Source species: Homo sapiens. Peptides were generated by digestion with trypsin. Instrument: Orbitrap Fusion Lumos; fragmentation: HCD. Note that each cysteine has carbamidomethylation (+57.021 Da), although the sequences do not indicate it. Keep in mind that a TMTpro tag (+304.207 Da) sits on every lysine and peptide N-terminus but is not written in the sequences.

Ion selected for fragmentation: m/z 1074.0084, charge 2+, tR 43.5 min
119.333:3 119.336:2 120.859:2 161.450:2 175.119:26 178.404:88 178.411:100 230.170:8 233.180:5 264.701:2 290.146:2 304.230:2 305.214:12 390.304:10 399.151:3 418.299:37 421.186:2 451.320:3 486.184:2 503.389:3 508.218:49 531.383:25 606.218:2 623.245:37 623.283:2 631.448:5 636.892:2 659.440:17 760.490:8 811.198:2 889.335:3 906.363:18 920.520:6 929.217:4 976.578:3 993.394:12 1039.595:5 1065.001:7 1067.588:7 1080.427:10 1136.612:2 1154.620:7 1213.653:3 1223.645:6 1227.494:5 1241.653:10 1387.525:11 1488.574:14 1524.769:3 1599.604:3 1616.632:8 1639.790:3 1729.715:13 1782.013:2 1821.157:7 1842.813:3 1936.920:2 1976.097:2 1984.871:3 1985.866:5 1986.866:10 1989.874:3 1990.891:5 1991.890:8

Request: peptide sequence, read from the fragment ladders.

The precursor ion (m/z 1074.0084, charge 2+) has a neutral mass of 2146.002 Da.

y ladder as read from the C-terminus, with water plus a proton (19.018) as the base:
y1 175.119: +156.101 = R
y2 290.146: +115.027 = D
y3 421.186: +131.040 = M
y4 508.218: +87.032 = S
y5 623.245: +115.027 = D
y 906.363: +283.118 = a gap that may be P + W (this step gives no order)
y 993.394: +87.031 = S
y 1080.427: +87.033 = S
y 1227.494: +147.067 = F
y 1387.525: +160.031 = C(+57.02)
y 1488.574: +101.049 = T
y 1616.632: +128.058 = Q
y 1729.715: +113.083 = L/I
What is left from the last y ion to MH+: 417.29 = L/I with the terminal +304.21

Beginning at a proton (1.007), read the b ions from the N-terminus:
b1 418.299: +417.292 = L/I with the terminal +304.21
b2 531.383: +113.084 = L/I
b3 659.440: +128.057 = Q
b4 760.490: +101.050 = T
b5 920.520: +160.030 = C(+57.02)
b6 1067.588: +147.068 = F
b7 1154.620: +87.032 = S
b8 1241.653: +87.033 = S
b 1524.769: +283.116 = a gap that may be P + W (this step gives no order)
b 1639.790: +115.021 = D

Sequence with mass gaps: LLQTCFSS(283.116 Da)DSMDR. Each L may be isoleucine.

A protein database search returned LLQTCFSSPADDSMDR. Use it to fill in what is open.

PAD weighs 283.117, for the gap of 283.116.
The whole peptide comes to 2146.000 Da, against 2146.002 measured.

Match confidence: very strong
Peak annotations: y1 175.119, y2 290.146, tag ion 305.214, a1 390.304, int PADD 399.151, b1 418.299, y3 421.186, int PADDS 486.184, a2 503.389, y4 508.218, b2 531.383, y5-NH3 606.218, y5 623.245, a3 631.448, b3 659.440, b4 760.490, y8-NH3 889.335, y8 906.363, b5 920.520, y9 993.394, a6 1039.595, parent-H2O^2+ 1065.001, b6 1067.588, y10 1080.427, b7-H2O 1136.612, b7 1154.620, a8 1213.653, b8-H2O 1223.645, y11 1227.494, b8 1241.653, y12 1387.525, y13 1488.574, b11 1524.769, y14-NH3 1599.604, y14 1616.632, b12 1639.790, y15 1729.715